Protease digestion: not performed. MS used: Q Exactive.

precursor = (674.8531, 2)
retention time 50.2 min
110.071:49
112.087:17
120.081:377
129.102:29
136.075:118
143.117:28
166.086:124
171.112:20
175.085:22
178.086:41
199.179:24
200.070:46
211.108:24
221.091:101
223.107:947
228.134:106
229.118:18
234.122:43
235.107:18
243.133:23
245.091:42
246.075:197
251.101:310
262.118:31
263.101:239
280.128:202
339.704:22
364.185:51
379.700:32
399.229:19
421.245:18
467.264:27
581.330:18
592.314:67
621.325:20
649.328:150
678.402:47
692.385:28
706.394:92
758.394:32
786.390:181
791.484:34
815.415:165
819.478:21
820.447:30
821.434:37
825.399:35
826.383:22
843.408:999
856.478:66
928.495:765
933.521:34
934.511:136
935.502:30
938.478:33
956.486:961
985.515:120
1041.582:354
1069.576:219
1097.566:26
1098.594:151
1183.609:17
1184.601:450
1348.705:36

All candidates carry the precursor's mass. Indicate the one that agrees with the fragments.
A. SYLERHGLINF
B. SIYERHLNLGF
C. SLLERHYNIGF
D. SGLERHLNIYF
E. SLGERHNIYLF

The answer is A. Series b and y, matched ions: 14 for A, 9 for B, 4 for C, 3 for D and 3 for E.

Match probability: 0.99
Explained peaks: 843.408 (b7); 956.486 (b8); 223.107 (a2); 928.495 (a8); 120.081 (F immonium); 1041.582 (a9); 251.101 (b2); 263.101 (y2-NH3); 1069.576 (b9); 280.128 (y2); 786.390 (b6); 815.415 (a7); 1098.594 (y9); 649.328 (b5); 166.086 (y1); 985.515 (y8); 136.075 (Y immonium); 228.134 (internal IN); 592.314 (b10++); 856.478 (y7); 364.185 (b3); 110.071 (H immonium); 825.399 (b7-H2O); 938.478 (b8-H2O); 758.394 (a6); 262.118 (y2-H2O); 143.117 (internal GL-CO); 243.133 (internal LE); 826.383 (b7-NH3); 171.112 (internal GL); 1183.609 (b10); 112.087 (R-NH3 immonium)